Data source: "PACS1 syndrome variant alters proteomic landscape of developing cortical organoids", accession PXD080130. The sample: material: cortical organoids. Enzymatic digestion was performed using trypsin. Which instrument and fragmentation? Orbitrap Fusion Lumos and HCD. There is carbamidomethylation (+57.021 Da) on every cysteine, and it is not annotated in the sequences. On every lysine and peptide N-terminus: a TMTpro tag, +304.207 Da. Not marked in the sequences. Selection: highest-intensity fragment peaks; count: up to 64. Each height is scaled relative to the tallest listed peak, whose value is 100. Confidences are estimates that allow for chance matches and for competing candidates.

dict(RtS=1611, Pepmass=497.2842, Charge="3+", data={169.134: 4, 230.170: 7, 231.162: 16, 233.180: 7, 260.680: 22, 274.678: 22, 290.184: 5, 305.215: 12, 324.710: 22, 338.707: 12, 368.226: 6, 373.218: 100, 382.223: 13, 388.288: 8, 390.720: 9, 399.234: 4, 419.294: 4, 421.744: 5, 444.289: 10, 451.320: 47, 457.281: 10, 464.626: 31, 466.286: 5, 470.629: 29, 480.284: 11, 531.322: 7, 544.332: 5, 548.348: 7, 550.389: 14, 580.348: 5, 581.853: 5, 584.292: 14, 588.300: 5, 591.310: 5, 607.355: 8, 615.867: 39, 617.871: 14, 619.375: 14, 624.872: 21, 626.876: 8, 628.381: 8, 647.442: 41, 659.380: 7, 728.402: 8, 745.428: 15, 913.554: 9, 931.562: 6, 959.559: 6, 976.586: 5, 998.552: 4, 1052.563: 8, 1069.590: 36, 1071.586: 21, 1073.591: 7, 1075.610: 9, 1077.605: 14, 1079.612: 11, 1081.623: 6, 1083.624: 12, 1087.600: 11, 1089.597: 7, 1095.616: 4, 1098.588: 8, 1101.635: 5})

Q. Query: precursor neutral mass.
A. 1488.831 Da, calculated as (m/z − 1.00728) × 3.

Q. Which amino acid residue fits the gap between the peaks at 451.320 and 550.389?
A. Between the peaks lies a gap of 99.069, matching valine (V), for which the residue mass is 99.068.

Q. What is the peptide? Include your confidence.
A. RSQS[Phospho]PVK
How sure: confident, 99%
Next best: none found

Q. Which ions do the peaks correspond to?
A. 231.162 is b1++, 274.678 is b2++, 305.215 is whole tag, 338.707 is b3++, 373.218 is b4-H3PO4++, 421.744 is b5-H3PO4++, 451.320 is y1, 464.626 is p-H3PO4+++, 531.322 is b2-NH3, 548.348 is b2, 550.389 is y2, 647.442 is y3, 659.380 is b3-NH3, 745.428 is b4-H3PO4, 931.562 is y6-H3PO4

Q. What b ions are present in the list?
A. b1, b2 and b3.

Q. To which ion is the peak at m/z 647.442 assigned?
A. m/z 647.442 is assigned as y3, that is, the last 3 residues (PVK), charge 1+.

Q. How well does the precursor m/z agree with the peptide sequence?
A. Error in ppm: -0.2 (calculated m/z 497.2843).